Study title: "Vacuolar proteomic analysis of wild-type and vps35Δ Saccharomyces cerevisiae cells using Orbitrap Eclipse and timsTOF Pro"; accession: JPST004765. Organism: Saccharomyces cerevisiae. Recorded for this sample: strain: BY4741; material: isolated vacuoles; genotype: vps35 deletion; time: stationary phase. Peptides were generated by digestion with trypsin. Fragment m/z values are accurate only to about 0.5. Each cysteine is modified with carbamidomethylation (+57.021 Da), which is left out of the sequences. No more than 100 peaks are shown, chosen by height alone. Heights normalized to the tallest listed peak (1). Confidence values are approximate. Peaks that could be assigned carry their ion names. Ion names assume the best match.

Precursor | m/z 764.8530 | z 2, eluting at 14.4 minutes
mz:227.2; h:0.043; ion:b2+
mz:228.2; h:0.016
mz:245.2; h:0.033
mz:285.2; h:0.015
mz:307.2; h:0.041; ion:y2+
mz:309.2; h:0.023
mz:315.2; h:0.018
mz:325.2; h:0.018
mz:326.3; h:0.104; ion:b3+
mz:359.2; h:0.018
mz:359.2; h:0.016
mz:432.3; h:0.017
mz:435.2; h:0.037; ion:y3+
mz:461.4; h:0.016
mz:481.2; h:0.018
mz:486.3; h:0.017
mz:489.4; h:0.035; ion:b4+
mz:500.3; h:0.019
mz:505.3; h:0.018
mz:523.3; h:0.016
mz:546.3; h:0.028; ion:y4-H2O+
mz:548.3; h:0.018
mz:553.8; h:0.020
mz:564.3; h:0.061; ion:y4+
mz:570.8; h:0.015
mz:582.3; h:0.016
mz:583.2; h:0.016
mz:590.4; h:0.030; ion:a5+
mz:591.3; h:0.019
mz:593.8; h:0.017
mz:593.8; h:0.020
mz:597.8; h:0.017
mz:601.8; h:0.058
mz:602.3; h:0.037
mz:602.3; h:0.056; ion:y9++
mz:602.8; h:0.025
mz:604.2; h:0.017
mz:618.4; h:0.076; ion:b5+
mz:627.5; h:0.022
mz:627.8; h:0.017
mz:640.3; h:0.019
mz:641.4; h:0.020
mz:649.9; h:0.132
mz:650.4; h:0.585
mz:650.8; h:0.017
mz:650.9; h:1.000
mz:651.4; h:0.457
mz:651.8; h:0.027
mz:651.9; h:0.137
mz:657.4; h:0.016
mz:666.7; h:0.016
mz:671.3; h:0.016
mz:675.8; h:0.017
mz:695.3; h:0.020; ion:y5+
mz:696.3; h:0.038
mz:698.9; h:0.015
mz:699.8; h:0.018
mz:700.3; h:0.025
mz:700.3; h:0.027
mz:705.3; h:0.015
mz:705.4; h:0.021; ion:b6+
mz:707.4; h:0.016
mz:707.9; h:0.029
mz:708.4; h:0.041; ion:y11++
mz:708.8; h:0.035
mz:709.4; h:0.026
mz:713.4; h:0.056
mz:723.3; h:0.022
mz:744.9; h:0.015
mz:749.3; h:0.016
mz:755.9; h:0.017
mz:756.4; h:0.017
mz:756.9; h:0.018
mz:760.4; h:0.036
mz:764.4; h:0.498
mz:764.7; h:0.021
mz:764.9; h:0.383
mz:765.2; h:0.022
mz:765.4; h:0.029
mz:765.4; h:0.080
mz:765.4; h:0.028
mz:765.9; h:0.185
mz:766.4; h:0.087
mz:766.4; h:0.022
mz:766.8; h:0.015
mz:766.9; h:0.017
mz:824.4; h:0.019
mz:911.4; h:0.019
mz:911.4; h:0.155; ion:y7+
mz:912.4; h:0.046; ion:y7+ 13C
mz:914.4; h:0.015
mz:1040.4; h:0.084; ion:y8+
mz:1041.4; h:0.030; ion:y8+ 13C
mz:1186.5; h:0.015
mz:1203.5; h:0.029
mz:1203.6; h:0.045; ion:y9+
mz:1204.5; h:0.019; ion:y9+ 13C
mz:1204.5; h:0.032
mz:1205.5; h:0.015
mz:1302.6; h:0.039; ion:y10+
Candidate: ILVYESEMEQCK [probable]
Modified residues: only the fixed ones
Molecular formula: C65H105N15O23S2
Bonds covered: 10 of 11
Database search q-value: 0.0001
Observed mass: 1527.691 Da